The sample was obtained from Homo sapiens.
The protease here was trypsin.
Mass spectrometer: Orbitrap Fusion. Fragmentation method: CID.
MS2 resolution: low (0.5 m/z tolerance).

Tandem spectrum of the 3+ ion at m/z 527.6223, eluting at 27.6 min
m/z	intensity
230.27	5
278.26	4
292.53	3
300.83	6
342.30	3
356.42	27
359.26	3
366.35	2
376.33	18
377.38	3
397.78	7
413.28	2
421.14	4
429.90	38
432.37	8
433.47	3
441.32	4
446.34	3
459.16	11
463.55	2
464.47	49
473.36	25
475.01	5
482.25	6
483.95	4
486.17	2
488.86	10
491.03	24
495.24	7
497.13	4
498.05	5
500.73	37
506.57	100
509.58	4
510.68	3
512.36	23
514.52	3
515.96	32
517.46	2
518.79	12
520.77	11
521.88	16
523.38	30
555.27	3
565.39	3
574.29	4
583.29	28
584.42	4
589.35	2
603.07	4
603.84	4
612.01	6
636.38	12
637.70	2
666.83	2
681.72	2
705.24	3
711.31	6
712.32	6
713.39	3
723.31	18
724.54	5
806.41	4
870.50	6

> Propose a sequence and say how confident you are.
(+229.16)-ESHQM(+15.99)SIFK(+229.16) - 0.99

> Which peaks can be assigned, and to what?
y1 +K(+229.16) = 376.33, y2 +F = 523.38, y3 +I = 636.38, y4 +S = 723.31, y5 +M(+15.99) = 870.50, b2 +(+229.16)-ES = 446.34, b3 +H = 583.29, b4 +Q = 711.31, b4(2+) = 356.42, b5(2+) +M(+15.99) = 429.90, b6(2+) +S = 473.36, b6-H2O(2+) = 464.47, b7-H2O(2+) = 520.77, a3 = 555.27, parent-H2O(3+) = 521.88, y1 13C = 377.38, b3 13C = 584.42

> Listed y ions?
y1, y2, y3, y4 and y5.

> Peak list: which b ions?
b2, b3, b4, b5 and b6.

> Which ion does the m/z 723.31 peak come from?
m/z 723.31 represents y4, namely the last 4 residues (SIFK), charge 1+.

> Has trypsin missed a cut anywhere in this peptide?
No site was missed.